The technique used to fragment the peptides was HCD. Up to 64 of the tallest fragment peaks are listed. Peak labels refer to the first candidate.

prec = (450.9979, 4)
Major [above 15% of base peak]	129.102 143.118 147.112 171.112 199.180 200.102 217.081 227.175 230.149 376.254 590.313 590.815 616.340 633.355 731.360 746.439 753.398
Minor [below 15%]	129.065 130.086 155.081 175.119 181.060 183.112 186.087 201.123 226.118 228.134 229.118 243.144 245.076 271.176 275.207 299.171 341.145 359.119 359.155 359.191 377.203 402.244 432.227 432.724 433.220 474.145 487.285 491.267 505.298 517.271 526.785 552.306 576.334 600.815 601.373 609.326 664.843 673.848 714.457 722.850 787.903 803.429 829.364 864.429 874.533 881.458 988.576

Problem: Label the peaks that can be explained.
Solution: 129.065 -> internal-GA, 129.102 -> y(1)-H2O+, 130.086 -> y(1)-NH3+, 143.118 -> internal-IG-CO, 147.112 -> y(1)+, 171.112 -> internal-IG, 199.180 -> a(2)+, 201.123 -> internal-ID-CO, 217.081 -> internal-DE-CO, 227.175 -> b(2)+, 229.118 -> internal-ID, 230.149 -> internal-TK, 243.144 -> internal-NK, 245.076 -> internal-DE, 275.207 -> y(2)+, 359.119 -> internal-DEN, 359.155 -> internal-GAET, 359.191 -> internal-ETK, 376.254 -> y(3)+, 474.145 -> internal-DEND, 487.285 -> y(4)-H2O+, 505.298 -> y(4)+, 552.306 -> y(10)++, 576.334 -> y(5)+, 600.815 -> y(11)-NH3++, 609.326 -> y(11)++, 633.355 -> y(6)+, 664.843 -> y(12)-H2O++, 673.848 -> y(12)++, 722.850 -> y(13)-NH3++, 731.360 -> y(13)++, 746.439 -> y(7)+, 787.903 -> y(14)++, 874.533 -> y(8)+, 988.576 -> y(9)+

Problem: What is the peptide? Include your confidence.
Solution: ILIDENDNKIGAETKK (confidence 99%)

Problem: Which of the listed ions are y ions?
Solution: y1, y2, y3, y4, y5, y6, y7, y8, y9, y10, y11, y12, y13 and y14.

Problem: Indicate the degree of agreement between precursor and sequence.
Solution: The m/z should be 450.9980 in theory, so the error is -0.2 ppm.

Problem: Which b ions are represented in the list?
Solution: b2.